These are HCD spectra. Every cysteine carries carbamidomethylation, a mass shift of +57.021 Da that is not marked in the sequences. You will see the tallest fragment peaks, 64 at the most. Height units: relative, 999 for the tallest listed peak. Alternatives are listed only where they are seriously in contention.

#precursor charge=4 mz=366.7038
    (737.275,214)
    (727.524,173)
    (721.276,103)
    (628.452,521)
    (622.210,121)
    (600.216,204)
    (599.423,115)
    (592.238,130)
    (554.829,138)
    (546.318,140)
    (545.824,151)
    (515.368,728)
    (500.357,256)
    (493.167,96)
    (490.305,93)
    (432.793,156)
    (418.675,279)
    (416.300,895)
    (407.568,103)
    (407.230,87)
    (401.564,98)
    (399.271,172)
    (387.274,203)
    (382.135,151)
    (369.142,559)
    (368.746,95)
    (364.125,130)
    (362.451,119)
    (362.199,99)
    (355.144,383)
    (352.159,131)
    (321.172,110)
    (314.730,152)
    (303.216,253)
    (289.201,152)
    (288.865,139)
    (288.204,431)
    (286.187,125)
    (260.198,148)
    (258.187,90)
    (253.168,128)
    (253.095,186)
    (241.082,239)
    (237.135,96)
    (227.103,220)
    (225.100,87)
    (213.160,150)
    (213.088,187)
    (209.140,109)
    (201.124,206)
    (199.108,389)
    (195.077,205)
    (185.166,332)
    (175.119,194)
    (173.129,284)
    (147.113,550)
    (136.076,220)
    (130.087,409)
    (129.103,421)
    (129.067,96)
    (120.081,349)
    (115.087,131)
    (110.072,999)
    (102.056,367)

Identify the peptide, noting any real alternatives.
- PEEEDHVLVLRK [99%]

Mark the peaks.
102.056  Imm-E
110.072  Imm-H
129.103  y1-H2O
130.087  y1-NH3
147.113  y1
185.166  int(VL-CO)
199.108  a2
209.140  int(HV-CO)
213.160  int(VL)
225.100  int(DH-CO)
227.103  b2
237.135  int(HV)
253.095  int(DH)
258.187  y4 2+
286.187  y2-NH3
288.865  y7 3+
289.201  y7 3+ isotope
303.216  y2
314.730  y5 2+
362.199  precursor-H2O 4+
362.451  precursor-H2O 4+ isotope
364.125  int(EDH-H2O)
369.142  b6 2+
382.135  int(EDH)
399.271  y3-NH3
416.300  y3
418.675  b7 2+
432.793  y7 2+
490.305  y8 2+
515.368  y4
545.824  y9-H2O 2+
546.318  y9-NH3 2+
554.829  y9 2+
600.216  b5
628.452  y5
727.524  y6
737.275  b6

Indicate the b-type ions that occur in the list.
b2, b5, b6 and b7.

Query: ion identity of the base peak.
Peak at m/z 110.072, assigned Imm-H: the immonium ion of histidine.